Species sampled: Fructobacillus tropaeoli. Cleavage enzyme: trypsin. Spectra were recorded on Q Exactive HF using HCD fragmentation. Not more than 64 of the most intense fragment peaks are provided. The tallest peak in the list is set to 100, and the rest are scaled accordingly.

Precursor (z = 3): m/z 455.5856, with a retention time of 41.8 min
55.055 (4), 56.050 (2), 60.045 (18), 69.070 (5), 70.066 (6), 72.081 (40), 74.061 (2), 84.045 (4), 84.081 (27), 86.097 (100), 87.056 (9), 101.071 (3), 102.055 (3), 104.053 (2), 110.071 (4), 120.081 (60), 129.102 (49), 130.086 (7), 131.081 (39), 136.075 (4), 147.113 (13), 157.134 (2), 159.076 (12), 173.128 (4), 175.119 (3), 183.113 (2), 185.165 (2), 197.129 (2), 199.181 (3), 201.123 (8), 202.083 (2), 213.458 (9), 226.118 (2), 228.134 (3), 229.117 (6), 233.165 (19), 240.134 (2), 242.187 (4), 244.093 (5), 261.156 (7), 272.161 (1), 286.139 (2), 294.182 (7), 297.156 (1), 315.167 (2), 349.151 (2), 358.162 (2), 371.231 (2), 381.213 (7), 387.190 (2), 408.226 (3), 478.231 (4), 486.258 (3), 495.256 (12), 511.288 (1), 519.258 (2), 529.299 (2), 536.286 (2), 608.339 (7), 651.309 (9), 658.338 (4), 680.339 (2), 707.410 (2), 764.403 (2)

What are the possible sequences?
SAIKEEVINSFK (confident)

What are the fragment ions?
  147.113 y1
  74.061 y1^2
  294.182 y2
  381.213 y3
  495.256 y4
  608.339 y5
  707.410 y6
  159.076 b2
  272.161 b3
  529.299 b5
  658.338 b6
  536.286 b10^2
  129.102 y1-H2O
  130.086 y1-NH3
  478.231 y4-NH3
  511.288 b5-H2O
  60.045 a1
  131.081 a2
  201.123 internal-EV-CO
  202.083 internal-NS
  228.134 internal-IN
  229.117 internal-EV
  242.187 internal-IK
  297.156 internal-INS-H2O
  315.167 internal-INS
  349.151 internal-NSF
  358.162 internal-EEV
  371.231 internal-IKE
  387.190 internal-KEE
  486.258 internal-KEEV
  72.081 V immonium
  84.045 E-H2O immonium
  84.081 K-NH3 immonium
  86.097 L/I immonium
  87.056 N immonium
  102.055 E immonium
  120.081 F immonium

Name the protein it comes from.
3-oxoacyl-ACP reductase (FTRO_0041190, A0A3F3H9A4), residues 38 to 49.

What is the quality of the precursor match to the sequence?
The theoretical m/z is 455.5855, which gives an error of +0.2 ppm.

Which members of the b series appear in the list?
b2, b3, b5, b6 and b10.

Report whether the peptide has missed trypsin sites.
1 left uncut: after K4.